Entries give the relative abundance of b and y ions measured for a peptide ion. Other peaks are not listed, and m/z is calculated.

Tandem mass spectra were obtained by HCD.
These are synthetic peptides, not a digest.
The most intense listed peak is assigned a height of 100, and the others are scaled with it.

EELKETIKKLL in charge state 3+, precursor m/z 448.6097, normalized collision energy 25
132.102	24	y1
187.144	1	y3(2+)
245.186	5	y2
251.192	3	y4(2+)
259.092	15	b2
307.734	4	y5(2+)
358.257	21	y6(2+)
365.685	1	b6(2+)
372.177	1	b3
373.281	6	y3
422.779	14	y7(2+)
486.826	37	y8(2+)
500.271	1	b4
501.376	27	y4
543.368	78	y9(2+)
550.322	10	b9(2+)
606.864	100	b10(2+)
607.890	23	y10(2+)
614.460	5	y5
629.314	3	b5
715.508	2	y6
730.362	3	b6
843.446	1	b7
844.550	3	y7
971.541	1	b8

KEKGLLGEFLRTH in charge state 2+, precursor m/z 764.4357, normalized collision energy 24
156.077	58	y1
257.124	11	y2
258.145	10	b2
386.240	25	b3
413.226	10	y3
443.261	6	b4
556.345	26	b5
635.867	100	y11(2+)
636.377	38	b11(2+)
669.429	41	b6
673.378	15	y5
686.901	16	b12(2+)
700.388	55	y12(2+)
726.451	9	b7
802.421	10	y6
855.493	9	b8
859.442	65	y7
972.526	40	y8
1002.562	5	b9
1085.610	9	y9
1115.646	6	b10
1142.632	35	y10
1270.727	9	y11
1271.747	7	b11
1372.795	5	b12

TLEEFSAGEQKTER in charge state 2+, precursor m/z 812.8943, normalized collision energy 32
175.119	14	y1
215.139	58	b2
304.162	6	y2
344.182	28	b3
405.209	15	y3
424.217	2	y7(2+)
459.736	4	y8(2+)
473.224	24	b4
503.252	13	y9(2+)
533.304	10	y4
576.786	24	y10(2+)
620.293	4	b5
641.307	19	y11(2+)
661.363	19	y5
705.828	47	y12(2+)
707.325	3	b6
762.370	11	y13(2+)
790.405	11	y6
847.427	65	y7
918.464	52	y8
1005.496	100	y9
1152.564	64	y10
1281.607	35	y11
1321.627	1	b12
1410.650	35	y12
1450.670	2	b13

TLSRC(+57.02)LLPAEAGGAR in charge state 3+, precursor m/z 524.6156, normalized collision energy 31
175.119	4	y1
180.603	1	y4(2+)
215.139	5	b2
303.178	2	y3
309.655	3	b5(2+)
360.199	16	y4
364.688	43	y8(2+)
366.197	7	b6(2+)
422.739	4	b7(2+)
431.236	24	y5
458.272	3	b4
471.266	2	b8(2+)
560.279	29	y6
618.303	9	b5
631.316	28	y7
635.838	1	y12(2+)
679.354	16	y13(2+)
728.369	100	y8
731.387	38	b6
735.896	1	y14(2+)
841.453	2	y9
844.471	49	b7
1012.561	2	b9

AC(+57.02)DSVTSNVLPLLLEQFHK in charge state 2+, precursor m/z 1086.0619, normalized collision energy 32
232.075	27	b2
284.172	9	y2
347.102	15	b3
434.134	13	b4
533.202	6	b5
559.299	13	y4
634.250	7	b6
688.341	17	y5
801.425	16	y6
835.325	9	b8
914.509	13	y7
934.393	12	b9
1124.646	100	y9
1237.730	48	y10
1336.799	14	y11
1450.842	10	y12
1537.874	21	y13
1638.921	27	y14

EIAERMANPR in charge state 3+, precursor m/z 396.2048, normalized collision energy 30
175.119	21	y1
272.172	13	y2
372.700	13	y6(2+)
386.215	6	y3
437.222	17	y7(2+)
443.214	1	b4
457.252	6	y4
472.740	100	y8(2+)
529.282	5	y9(2+)
588.292	7	y5

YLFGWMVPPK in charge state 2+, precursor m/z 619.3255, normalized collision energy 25
147.113	4	y1
244.166	6	y2
277.155	48	b2
341.218	91	y3
379.207	3	y6(2+)
424.223	3	b3
440.287	5	y4
481.245	13	b4
481.252	13	y8(2+)
537.794	3	y9(2+)
571.327	7	y5
667.324	2	b5
757.407	9	y6
798.364	4	b6
814.428	32	y7
897.433	10	b7
961.496	100	y8
994.486	1	b8
1074.580	9	y9

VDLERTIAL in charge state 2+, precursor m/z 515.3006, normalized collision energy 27
132.102	45	y1
203.139	53	y2
215.103	39	b2
328.187	4	b3
357.693	6	b6(2+)
408.253	6	y7(2+)
414.235	3	b7(2+)
449.753	8	b8(2+)
573.372	14	y5
702.414	39	y6
714.378	25	b6
815.499	100	y7
827.462	70	b7
898.499	52	b8
930.525	80	y8

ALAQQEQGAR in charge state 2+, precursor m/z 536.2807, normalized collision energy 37
175.119	31	y1
185.128	57	b2
256.166	5	b3
303.178	20	y3
431.236	30	y4
560.279	47	y5
688.337	83	y6
816.396	40	y7
887.433	100	y8

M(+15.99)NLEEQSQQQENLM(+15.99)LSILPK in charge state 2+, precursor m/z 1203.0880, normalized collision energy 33
147.113	17	y1
244.166	100	y2
262.086	42	b2
357.250	42	y3
375.170	46	b3
470.334	5	y4
504.212	21	b4
557.366	24	y5
633.255	13	b5
670.450	15	y6
761.313	5	b6
817.485	6	y7
1044.612	13	y9
1173.655	7	y10

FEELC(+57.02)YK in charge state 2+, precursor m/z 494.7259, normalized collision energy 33
147.113	79	y1
277.118	56	b2
310.176	41	y2
470.207	40	y3
519.245	10	b4
583.291	39	y4
712.333	100	y5
841.376	51	y6